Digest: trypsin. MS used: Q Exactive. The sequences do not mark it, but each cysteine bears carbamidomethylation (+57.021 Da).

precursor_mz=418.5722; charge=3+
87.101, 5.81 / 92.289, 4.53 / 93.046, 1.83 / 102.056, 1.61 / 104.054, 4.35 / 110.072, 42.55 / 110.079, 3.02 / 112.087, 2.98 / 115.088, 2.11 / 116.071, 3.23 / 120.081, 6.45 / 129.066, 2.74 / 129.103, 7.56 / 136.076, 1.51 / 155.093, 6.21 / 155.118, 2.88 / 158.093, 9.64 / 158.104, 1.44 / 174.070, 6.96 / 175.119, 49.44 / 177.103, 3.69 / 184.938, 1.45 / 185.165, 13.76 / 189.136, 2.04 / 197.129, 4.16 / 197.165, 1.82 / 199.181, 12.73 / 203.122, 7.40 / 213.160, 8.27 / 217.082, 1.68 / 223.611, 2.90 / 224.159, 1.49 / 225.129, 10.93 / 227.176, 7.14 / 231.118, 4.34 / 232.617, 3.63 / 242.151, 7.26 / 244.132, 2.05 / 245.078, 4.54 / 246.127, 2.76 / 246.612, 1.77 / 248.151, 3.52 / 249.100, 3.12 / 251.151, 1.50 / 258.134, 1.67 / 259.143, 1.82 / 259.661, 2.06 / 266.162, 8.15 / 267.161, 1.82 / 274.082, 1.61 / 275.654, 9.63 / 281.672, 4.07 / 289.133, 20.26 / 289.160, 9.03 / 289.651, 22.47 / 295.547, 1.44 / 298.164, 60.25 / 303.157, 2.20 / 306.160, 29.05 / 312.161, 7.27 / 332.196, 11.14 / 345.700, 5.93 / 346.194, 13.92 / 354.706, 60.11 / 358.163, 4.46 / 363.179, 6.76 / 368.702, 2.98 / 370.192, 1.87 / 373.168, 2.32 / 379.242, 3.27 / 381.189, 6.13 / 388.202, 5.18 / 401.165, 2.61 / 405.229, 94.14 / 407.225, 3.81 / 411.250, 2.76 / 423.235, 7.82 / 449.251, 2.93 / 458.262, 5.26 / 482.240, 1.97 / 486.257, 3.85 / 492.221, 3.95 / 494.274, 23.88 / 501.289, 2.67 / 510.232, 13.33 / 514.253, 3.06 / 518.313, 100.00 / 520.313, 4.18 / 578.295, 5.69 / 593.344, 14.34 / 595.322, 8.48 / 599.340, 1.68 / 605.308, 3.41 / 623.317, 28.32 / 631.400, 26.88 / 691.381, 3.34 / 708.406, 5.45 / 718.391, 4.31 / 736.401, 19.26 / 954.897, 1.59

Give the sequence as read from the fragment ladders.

Converting the precursor at m/z 418.5722 (3+) to neutral mass gives 1252.695 Da.

y series read C-terminus first; origin at water plus a proton (19.018):
y1 175.119: +156.101 = R
y2 306.160: +131.041 = M
y3 405.229: +99.069 = V
y4 518.313: +113.084 = L/I
y5 631.400: +113.087 = L/I
How far from the last y ion to MH+? 622.30 = an unassigned stretch

The b series goes from the N-terminus, and its starting value is a proton (1.007):
b2 266.162: +265.155 = possibly H + K (order not shown)
b3 381.189: +115.027 = D
b4 510.232: +129.043 = E
b5 623.317: +113.085 = L/I
b6 736.401: +113.084 = L/I

Result: (265.155 Da)DELLLVMR, incomplete where a mass is shown. Any L could be I.

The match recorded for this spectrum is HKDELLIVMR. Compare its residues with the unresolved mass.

HK weighs 265.154, for the gap of 265.155.
The peptide's calculated mass is 1252.696 Da.

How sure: secure
Annotated peaks:
175.119 → y_1
306.160 → y_2
405.229 → y_3
518.313 → y_4
259.661 → y_4++
631.400 → y_5
266.162 → b_2
381.189 → b_3
510.232 → b_4
623.317 → b_5
312.161 → b_5++
736.401 → b_6
368.702 → b_6++
158.093 → y_1-NH3
289.133 → y_2-NH3
388.202 → y_3-NH3
501.289 → y_4-NH3
248.151 → b_2-H2O
363.179 → b_3-H2O
492.221 → b_4-H2O
246.612 → b_4-H2O++
605.308 → b_5-H2O
303.157 → b_5-H2O++
718.391 → b_6-H2O
482.240 → a_4
595.322 → a_5
708.406 → a_6
185.165 → int(IV-CO)
199.181 → int(LL-CO)
203.122 → int(VM-CO)
213.160 → int(IV)
217.082 → int(DE-CO)
227.176 → int(LL)
231.118 → int(VM)
244.132 → int(KD)
245.078 → int(DE)
358.163 → int(DEL)
486.257 → int(KDEL)
102.056 → immonium E
104.054 → immonium M
110.072 → immonium H
112.087 → immonium R-NH3